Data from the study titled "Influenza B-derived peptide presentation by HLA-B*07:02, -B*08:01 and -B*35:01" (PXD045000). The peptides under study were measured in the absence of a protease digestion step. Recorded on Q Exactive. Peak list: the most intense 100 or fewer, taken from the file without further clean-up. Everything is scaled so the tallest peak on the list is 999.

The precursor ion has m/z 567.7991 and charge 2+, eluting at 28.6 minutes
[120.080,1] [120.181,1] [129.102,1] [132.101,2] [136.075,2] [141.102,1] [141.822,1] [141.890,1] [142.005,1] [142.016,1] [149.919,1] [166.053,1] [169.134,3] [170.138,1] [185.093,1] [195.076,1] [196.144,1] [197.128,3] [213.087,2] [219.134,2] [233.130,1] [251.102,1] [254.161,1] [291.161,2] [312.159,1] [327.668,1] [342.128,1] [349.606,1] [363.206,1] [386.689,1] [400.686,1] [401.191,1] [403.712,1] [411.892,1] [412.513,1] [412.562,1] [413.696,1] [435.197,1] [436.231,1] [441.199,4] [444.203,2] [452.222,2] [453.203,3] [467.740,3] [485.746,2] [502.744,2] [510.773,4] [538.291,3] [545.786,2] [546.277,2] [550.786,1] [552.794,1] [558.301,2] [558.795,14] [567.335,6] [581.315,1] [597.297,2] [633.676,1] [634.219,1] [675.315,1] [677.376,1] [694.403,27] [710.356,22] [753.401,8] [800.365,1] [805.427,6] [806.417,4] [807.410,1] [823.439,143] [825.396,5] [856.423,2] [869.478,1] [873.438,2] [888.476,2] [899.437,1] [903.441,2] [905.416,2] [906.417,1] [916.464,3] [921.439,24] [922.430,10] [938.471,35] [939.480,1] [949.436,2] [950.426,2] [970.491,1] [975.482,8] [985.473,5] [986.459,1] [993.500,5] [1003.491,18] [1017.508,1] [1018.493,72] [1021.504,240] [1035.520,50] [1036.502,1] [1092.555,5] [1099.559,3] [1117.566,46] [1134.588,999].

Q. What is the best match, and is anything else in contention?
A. {"VPDERRYSL": 0.99}

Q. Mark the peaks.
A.
y1 132.101
Y immonium 136.075
a2 169.134
a2 13C 170.138
b2 197.128
y2 219.134
b3 312.159
PDE internal 342.128
y6-NH3^2 403.712
b4 441.199
y4 538.291
prec-H2O^2 558.795
b5 597.297
y5-NH3 677.376
y5 694.403
b6 753.401
y6-H2O 805.427
y6-NH3 806.417
y6 823.439
b7-NH3 899.437
b7 916.464
y7-NH3 921.439
y7 938.471
y7 13C 939.480
b8-H2O 985.473
b8-NH3 986.459
b8 1003.491
y8-H2O 1017.508
y8-NH3 1018.493
y8 1035.520
prec 1134.588

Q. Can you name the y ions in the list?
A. y1, y2, y4, y5, y6, y7 and y8.

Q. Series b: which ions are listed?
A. b2, b3, b4, b5, b6, b7 and b8.

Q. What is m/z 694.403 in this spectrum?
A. The peak at m/z 694.403 is y5: the last 5 residues (RRYSL), charge 1+.